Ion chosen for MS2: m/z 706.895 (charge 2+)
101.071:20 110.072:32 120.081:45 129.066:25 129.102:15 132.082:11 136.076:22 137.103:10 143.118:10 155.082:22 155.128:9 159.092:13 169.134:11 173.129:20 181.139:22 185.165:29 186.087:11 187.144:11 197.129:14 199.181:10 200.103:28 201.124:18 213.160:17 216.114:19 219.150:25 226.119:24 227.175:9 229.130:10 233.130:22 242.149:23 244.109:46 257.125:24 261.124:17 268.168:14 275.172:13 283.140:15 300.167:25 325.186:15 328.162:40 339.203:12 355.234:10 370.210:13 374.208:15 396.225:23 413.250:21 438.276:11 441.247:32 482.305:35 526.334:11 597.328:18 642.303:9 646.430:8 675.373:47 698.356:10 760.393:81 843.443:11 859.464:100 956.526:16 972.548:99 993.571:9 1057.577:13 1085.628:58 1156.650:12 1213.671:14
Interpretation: GAAGALLVYDITSR(+6), probability 99%
Molecular formula: C56[13C]6H103N17O20 | Calculated monoisotopic mass: 1411.7767 Da | Residues whose order the peaks leave open: G1-A2, I11-T12
Ion assignments: 181.139 (y1+), 268.168 (y2+), 482.305 (y4+), 597.328 (y5+), 760.393 (y6+), 859.464 (y7+), 972.548 (y8+), 1085.628 (y9+), 1156.650 (y10+), 1213.671 (y11+), 129.066 (b2+), 200.103 (b3+), 257.125 (b4+), 328.162 (b5+), 441.247 (b6+), 101.071 (a2+), 229.130 (a4+), 300.167 (a5+), 413.250 (a6+), 185.165 (int(LV-CO)), 199.181 (int(LL-CO)), 213.160 (int(LV)), 227.175 (int(LL)), 242.149 (int(GAL)), 355.234 (int(GALL)), 136.076 (Y immonium)

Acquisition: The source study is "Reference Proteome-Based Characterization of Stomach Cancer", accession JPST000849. The sample under study is from Homo sapiens. Sample conditions: strain: SNU-1; material: cells; health: stomach cancer; fraction: fraction 7. The proteins were cleaved with trypsin. Run on Q Exactive, fragmented with HCD.